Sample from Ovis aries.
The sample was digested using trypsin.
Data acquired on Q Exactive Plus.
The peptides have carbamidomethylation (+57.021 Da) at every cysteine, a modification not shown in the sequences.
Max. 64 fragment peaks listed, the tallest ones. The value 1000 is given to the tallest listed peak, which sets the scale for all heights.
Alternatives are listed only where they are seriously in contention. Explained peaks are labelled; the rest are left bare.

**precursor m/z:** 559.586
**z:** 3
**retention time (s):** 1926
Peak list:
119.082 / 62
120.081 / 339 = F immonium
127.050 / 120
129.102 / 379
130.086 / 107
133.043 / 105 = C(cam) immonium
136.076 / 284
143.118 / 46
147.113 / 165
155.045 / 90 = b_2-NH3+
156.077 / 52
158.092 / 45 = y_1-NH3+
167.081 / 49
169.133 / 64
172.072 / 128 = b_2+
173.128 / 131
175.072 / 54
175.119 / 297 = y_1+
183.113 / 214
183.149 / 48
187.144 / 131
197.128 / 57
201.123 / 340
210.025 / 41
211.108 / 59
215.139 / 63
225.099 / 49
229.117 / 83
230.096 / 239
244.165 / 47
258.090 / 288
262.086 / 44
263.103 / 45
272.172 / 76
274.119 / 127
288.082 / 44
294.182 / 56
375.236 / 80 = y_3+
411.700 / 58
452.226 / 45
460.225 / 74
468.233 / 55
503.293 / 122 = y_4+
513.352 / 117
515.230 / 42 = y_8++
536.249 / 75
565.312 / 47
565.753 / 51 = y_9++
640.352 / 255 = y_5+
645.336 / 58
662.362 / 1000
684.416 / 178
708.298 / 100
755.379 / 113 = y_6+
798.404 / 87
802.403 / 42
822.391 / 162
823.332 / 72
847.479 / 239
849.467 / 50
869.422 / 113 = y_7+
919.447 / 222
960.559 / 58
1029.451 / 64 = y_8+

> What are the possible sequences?
GNFDITCNN[+0.9840]HQSIR, probable, 95%; or GNFDITCN[+0.9840]NHQSIR, unlikely, 5%
Positional isomers that this scan does not fully resolve.

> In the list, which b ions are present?
b2.

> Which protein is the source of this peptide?
Cathelicidin-1 (CATHL1A, P54230), residues 118 to 131; number of other genes with the same peptide: 2.